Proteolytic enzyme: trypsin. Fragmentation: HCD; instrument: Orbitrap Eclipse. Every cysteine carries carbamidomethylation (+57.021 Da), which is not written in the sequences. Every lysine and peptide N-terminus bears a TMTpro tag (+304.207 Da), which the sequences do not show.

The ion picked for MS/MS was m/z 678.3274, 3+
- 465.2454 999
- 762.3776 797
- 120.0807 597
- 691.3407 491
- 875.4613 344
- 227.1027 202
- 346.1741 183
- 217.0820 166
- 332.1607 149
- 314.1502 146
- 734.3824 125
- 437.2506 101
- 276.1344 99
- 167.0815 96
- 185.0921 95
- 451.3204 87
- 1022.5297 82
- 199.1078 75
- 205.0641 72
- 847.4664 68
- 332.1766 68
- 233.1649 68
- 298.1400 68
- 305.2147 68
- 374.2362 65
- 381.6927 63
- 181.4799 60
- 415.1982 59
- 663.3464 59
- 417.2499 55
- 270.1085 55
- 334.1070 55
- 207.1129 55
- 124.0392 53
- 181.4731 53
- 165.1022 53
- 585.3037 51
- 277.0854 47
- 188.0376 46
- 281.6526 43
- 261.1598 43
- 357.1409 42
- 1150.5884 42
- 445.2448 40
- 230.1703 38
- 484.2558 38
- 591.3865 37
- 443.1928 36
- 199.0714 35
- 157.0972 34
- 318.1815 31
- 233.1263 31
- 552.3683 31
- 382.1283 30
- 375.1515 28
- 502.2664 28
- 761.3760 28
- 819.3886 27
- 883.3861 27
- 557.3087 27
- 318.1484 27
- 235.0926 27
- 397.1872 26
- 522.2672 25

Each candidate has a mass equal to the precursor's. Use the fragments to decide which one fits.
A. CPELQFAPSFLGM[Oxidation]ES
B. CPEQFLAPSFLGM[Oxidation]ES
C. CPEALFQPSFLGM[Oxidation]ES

C. b and y ions with a match: 6 for A, 7 for B and 9 for C.

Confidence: good
Ion assignments:
mz,ion
120.0807,immonium F
157.0972,internal-PS-CO
167.0815,internal-PS-H2O
185.0921,internal-PS
199.1078,internal-PE-CO
205.0641,internal-GM[Oxidation]
217.0820,y_2-H2O+
227.1027,internal-PE
233.1649,internal-LF-CO
235.0926,y_2+
261.1598,internal-LF
276.1344,internal-FQ
277.0854,internal-M[Oxidation]E
298.1400,internal-PEA
305.2147,cleaved tag
314.1502,internal-PSF-H2O
318.1484,internal-LGM[Oxidation]
318.1815,internal-FLG
332.1607,internal-PSF
334.1070,internal-GM[Oxidation]E
375.1515,y_4-CH4SO+
382.1283,y_3+
437.2506,a_1+
445.2448,internal-PSFL
465.2454,b_1+
502.2664,internal-PSFLG
663.3464,a_3+
691.3407,b_3+
734.3824,a_4+
762.3776,b_4+
819.3886,y_8-CH4SO+
847.4664,a_5+
875.4613,b_5+
883.3861,y_8+
1022.5297,b_6+
1150.5884,b_7+